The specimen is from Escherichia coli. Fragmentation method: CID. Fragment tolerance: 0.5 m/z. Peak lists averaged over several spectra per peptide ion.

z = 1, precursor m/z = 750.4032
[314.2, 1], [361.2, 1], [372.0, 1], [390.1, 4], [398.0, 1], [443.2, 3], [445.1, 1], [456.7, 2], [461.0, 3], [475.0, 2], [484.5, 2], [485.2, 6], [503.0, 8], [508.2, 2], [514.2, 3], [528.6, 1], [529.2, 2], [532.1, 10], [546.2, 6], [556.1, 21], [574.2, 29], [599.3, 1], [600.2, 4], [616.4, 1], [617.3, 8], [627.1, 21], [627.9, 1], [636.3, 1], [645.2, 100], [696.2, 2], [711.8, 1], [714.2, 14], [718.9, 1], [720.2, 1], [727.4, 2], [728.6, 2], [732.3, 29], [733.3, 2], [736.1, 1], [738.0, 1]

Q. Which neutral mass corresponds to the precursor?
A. By the relation M = (m/z − 1.00728) × 1, M is 749.396 Da.

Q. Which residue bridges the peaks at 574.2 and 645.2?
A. For a gap of 71.0, the match is alanine (A), with residue mass 71.0.

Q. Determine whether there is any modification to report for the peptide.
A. No, nothing to report.

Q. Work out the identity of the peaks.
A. y5 at 508.2, b5 at 574.2, b6 +A at 645.2, b4-H2O at 485.2, b5-H2O at 556.1, b6-H2O at 627.1, a6 at 617.3, prec-H2O at 732.3, b6-H2O 13C at 627.9

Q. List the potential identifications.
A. ELFIAAS (near certain, 99%)

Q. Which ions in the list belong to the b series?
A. b5 and b6.

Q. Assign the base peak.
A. Ion b6 is the peak at m/z 645.2: the first 6 residues (ELFIAA), charge 1+.